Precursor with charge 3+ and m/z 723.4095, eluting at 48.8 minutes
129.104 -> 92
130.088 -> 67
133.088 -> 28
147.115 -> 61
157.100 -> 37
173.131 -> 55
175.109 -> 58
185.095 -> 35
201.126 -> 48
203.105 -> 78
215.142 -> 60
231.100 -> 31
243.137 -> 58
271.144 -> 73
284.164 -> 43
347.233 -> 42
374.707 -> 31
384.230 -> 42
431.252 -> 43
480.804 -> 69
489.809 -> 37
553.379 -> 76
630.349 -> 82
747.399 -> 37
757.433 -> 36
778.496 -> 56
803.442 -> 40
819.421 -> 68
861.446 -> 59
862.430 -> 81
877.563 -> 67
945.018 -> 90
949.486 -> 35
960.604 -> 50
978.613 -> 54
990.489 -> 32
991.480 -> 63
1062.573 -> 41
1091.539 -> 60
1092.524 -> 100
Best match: KPITIPAGVTVTENGN(+0.98)DITVK - 80%; alternatively KPITIPAGVTVTEN(+0.98)GNDITVK - 10%
Source protein: Large ribosomal subunit protein uL6 (rplF, A0A2R7ZUG4)
Annotated peaks (top candidate): 147.12 [y1 +K], 347.23 [y3 +TV], 747.40 [y7], 861.45 [y8 +N], 990.49 [y9 +E], 1091.54 [y10 +T], 553.38 [b5], 778.50 [b8 +PAG], 877.56 [b9 +V], 978.61 [b10 +T], 489.81 [b10++], 129.10 [y1-H2O], 130.09 [y1-NH3], 960.60 [b10-H2O], 480.80 [b10-H2O++]

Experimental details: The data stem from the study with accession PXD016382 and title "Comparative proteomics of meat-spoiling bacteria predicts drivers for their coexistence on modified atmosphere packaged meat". The sample: material: bacterial cells; medium: meat simulation medium; time: exponential growth phase. Protease: trypsin. Measured on Q Exactive HF-X (HCD).